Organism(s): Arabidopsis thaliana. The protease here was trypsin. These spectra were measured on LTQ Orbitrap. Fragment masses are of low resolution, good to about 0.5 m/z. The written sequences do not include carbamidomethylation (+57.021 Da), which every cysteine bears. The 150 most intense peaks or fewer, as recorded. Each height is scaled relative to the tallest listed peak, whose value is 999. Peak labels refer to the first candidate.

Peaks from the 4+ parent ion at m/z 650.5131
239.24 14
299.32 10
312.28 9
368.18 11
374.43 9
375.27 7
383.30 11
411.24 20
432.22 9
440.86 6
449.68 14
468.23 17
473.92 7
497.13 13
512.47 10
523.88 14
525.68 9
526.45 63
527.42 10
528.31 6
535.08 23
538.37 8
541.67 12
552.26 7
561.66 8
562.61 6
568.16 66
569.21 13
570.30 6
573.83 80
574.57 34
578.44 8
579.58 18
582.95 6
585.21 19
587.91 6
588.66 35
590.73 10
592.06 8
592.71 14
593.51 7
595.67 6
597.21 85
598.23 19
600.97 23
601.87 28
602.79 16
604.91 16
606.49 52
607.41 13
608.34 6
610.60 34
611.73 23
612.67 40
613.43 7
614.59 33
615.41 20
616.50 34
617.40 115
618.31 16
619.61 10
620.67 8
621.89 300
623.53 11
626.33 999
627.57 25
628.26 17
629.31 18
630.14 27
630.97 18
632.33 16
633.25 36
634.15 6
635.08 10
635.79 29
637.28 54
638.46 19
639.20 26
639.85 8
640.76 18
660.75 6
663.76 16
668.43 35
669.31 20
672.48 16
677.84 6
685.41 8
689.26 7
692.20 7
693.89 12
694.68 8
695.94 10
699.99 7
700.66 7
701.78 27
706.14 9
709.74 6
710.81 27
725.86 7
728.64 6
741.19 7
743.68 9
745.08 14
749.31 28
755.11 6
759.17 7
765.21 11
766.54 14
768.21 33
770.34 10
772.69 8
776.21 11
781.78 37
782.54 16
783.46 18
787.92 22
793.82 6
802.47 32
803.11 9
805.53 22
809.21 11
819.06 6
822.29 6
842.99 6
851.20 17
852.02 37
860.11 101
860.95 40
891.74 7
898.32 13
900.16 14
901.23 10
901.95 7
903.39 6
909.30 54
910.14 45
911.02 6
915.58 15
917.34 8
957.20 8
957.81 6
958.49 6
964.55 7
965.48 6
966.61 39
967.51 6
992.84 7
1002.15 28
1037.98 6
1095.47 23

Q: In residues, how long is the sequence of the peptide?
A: Number of residues: 22.

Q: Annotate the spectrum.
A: precursor-H3PO4^4 = 626.33 | y15-H3PO4^2 = 860.11 | y5 = 597.21 | y15-H3PO4^3 = 573.83 | y4 = 526.45 | b16^2 = 966.61 | y6 = 668.43 | y14-H3PO4^2 = 802.47 | b17^2 = 1002.15 | y6+i = 669.31 | y5+i = 598.23 | y4+i = 527.42

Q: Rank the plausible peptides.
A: THEEASQDS[Phospho]DEDEHQLAADVHR (0.98)

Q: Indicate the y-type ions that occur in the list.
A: y4, y5 and y6.